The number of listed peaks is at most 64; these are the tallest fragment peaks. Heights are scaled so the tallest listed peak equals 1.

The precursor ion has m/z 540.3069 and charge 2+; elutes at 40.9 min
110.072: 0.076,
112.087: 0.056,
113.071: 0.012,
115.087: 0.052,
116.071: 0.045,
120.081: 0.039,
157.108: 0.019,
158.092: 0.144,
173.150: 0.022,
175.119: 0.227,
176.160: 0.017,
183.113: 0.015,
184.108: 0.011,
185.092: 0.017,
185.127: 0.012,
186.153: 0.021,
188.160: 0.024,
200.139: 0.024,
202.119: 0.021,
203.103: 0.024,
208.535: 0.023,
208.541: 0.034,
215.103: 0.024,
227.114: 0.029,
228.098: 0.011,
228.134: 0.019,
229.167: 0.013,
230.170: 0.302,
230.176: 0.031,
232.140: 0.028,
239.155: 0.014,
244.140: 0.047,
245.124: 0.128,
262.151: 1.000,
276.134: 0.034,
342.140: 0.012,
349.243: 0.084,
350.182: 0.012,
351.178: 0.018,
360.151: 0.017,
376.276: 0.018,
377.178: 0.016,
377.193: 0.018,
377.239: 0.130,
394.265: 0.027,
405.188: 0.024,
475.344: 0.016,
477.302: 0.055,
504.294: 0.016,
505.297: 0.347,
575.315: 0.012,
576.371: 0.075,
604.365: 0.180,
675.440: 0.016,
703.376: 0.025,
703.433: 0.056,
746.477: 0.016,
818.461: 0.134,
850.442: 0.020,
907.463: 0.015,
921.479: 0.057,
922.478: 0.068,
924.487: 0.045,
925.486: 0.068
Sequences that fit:
1. [TMT6plex]-FQVVDSR, probability 99%
Chemical formula: C45[13C]4H79N12[15N]O14; Share of listed intensity explained: 75%; Bond coverage: 6 of 6; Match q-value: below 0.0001; Protein: 3-mercaptopyruvate sulfurtransferase (MPST, P25325); Position in protein: 178-184; Taxon: Homo sapiens; Measured neutral mass: 1078.599 Da
Annotation: 112.09 [imm(R-NH3)]; 120.08 [imm(F)]; 157.11 [y(1)-H2O]; 158.09 [y(1)-NH3]; 175.12 [y(1)]; 200.14 [int. QV-CO]; 215.10 [int. VD]; 228.13 [int. QV]; 230.17 [tag ion]; 244.14 [y(2)-H2O]; 245.12 [y(2)-NH3]; 262.15 [y(2)]; 349.24 [a(1)]; 360.15 [y(3)-NH3]; 377.18 [y(3)]; 377.24 [b(1)]; 477.30 [a(2)]; 505.30 [b(2)]; 575.32 [y(5)]; 576.37 [a(3)]; 604.37 [b(3)]; 675.44 [a(4)]; 703.38 [y(6)]; 703.43 [b(4)]; 818.46 [b(5)]

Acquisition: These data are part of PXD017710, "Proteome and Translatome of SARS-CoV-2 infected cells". The sample comes from Homo sapiens. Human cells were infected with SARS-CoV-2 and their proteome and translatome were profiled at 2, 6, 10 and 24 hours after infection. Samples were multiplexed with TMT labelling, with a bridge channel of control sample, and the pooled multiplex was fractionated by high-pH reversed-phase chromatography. The sample: run type: fraction series; material: cells; fraction: 4. The sample was digested using trypsin. Run on Q Exactive HF, fragmented with HCD.